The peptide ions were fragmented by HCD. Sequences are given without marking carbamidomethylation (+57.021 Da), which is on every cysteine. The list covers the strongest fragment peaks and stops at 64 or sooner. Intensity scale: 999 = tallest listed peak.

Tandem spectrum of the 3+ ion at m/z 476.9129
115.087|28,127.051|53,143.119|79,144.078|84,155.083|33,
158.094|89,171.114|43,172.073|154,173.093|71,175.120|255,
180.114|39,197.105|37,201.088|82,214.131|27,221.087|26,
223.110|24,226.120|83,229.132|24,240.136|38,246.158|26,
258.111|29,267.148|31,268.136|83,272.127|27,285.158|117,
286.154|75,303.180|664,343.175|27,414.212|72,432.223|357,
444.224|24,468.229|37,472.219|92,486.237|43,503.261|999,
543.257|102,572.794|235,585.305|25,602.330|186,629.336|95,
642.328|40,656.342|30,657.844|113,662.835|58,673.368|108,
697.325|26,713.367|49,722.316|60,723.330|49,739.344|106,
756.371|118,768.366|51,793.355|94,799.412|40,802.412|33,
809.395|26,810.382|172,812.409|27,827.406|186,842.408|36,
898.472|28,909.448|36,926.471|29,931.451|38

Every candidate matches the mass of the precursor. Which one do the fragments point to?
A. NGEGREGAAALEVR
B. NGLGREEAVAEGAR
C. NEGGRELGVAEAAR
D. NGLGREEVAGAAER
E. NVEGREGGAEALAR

The answer is B, NGLGREEAVAEGAR. b and y ions matched in the spectrum: 4 for A, 17 for B, 5 for C, 12 for D and 3 for E.

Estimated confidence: 99%
Assigned peaks: {"internal-GL-CO": 143.12, "a2": 144.08, "y1-NH3": 158.09, "internal-GL": 171.11, "b2": 172.07, "internal-EA-CO": 173.09, "y1": 175.12, "internal-EA": 201.09, "internal-GR": 214.13, "y2-NH3": 229.13, "y2": 246.16, "internal-AEG": 258.11, "b3-H2O": 267.15, "b3": 285.16, "y3-NH3": 286.15, "y3": 303.18, "internal-GRE": 343.18, "y4-H2O": 414.21, "y4": 432.22, "internal-GREE": 472.22, "y5-NH3": 486.24, "y5": 503.26, "y11(2+)": 572.79, "y6-NH3": 585.31, "y6": 602.33, "y12(2+)": 629.34, "y7-NH3": 656.34, "y13(2+)": 657.84, "y7": 673.37, "b7-NH3": 739.34, "b7": 756.37, "a8": 799.41, "y8": 802.41, "b8-H2O": 809.40, "b8-NH3": 810.38, "b8": 827.41, "b9-NH3": 909.45, "b9": 926.47, "y9": 931.45}